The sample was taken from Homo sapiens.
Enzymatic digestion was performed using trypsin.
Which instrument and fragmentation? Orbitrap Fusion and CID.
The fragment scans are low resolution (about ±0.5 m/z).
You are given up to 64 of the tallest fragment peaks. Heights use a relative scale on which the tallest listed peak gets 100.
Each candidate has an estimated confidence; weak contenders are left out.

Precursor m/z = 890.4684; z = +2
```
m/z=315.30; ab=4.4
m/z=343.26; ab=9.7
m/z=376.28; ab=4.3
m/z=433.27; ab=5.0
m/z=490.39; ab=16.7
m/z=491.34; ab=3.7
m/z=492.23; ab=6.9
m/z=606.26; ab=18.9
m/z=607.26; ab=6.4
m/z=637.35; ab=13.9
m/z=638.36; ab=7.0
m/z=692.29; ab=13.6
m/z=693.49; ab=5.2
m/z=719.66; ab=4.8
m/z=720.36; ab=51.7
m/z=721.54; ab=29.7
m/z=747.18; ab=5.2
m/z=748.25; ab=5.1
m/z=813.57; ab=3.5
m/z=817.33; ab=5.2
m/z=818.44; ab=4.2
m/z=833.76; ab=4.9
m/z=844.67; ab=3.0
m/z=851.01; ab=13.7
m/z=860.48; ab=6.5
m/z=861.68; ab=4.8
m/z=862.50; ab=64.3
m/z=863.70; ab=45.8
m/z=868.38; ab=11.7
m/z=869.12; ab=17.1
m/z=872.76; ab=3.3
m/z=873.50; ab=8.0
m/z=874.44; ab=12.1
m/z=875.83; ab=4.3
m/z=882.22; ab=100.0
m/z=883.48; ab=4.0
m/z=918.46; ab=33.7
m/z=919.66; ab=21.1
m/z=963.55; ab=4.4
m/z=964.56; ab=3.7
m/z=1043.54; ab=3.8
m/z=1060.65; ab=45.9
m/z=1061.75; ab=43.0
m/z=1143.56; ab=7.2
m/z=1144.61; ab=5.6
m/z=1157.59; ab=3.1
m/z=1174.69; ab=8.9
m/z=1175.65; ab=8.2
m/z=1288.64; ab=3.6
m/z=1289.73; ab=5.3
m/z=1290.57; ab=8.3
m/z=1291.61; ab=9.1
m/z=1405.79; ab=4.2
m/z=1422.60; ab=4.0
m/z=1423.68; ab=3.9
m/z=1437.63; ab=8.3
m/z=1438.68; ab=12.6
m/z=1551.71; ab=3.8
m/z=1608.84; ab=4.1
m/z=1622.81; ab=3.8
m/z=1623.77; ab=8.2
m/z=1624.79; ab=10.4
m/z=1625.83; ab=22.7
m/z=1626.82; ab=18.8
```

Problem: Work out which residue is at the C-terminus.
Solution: Lysine (K)

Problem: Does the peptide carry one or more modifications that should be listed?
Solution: Reportable modification: yes; a TMT 6/10/11-plex tag on the N-terminus, methylthio (MMTS) blocking on C2 and a TMT 6/10/11-plex tag on K12.

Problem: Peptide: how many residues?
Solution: 12 residues.

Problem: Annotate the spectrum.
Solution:
- y1, 376.28
- y2, 433.27
- y3, 490.39
- y4, 637.35
- y6, 862.50
- y7, 963.55
- y8, 1060.65
- y9, 1174.69
- y10, 1288.64
- y11, 1437.63
- b1, 343.26
- b2, 492.23
- b3, 606.26
- b4, 720.36
- b5, 817.33
- b6, 918.46
- b8, 1143.56
- b9, 1290.57
- y8-NH3, 1043.54
- y9-NH3, 1157.59
- a1, 315.30
- a4, 692.29
- y3 iso1, 491.34
- b3 iso1, 607.26
- y4 iso1, 638.36
- b4 iso1, 721.54
- y6 iso1, 863.70
- b8 iso1, 1144.61
- y9 iso1, 1175.65

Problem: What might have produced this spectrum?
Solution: [TMT6plex]-LC[Methylthio]NNPTPQFGGK[TMT6plex]
Probability correct: 99%